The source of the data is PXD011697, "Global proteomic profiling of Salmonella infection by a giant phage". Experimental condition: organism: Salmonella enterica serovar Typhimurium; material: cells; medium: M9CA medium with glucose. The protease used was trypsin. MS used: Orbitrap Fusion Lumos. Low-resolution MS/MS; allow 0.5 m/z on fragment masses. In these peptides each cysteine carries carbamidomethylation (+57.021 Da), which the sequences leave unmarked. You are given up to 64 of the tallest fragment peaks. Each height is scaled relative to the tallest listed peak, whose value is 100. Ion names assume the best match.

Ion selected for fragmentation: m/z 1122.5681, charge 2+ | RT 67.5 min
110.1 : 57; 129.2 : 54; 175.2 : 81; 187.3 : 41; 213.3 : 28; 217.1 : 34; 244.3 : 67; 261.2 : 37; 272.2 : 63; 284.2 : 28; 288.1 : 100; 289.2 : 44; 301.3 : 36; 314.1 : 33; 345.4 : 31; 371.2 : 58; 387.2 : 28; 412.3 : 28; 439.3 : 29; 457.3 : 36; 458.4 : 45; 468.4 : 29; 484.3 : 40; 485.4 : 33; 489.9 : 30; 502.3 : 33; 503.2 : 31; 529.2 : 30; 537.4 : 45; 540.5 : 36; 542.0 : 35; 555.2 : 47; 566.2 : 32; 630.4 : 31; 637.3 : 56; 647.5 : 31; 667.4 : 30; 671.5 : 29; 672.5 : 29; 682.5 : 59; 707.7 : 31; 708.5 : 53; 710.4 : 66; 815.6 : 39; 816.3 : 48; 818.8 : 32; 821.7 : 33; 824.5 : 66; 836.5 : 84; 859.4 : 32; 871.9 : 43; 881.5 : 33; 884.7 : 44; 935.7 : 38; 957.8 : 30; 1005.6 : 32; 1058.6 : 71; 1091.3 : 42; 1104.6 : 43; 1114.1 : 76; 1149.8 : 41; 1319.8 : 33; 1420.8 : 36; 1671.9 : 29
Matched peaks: y1 at 175.2, y3 at 289.2, y5 at 566.2, y6 at 637.3, y7 at 708.5, y9 at 935.7, y11 at 1149.8, y13 at 1319.8, y14 at 1420.8, y16 at 1671.9, y16++ at 836.5, y17++ at 871.9, b2 at 217.1, b3 at 288.1, b5 at 502.3, b7 at 710.4, b8 at 824.5, b5-H2O at 484.3, imm H at 110.1
Proposed peptide: SEALTAHNTGLTLNIAANYGGR [98%]
Molecular formula: C95H154N30O33
Bonds covered: 14 of 21
Observed mass: 2243.122 Da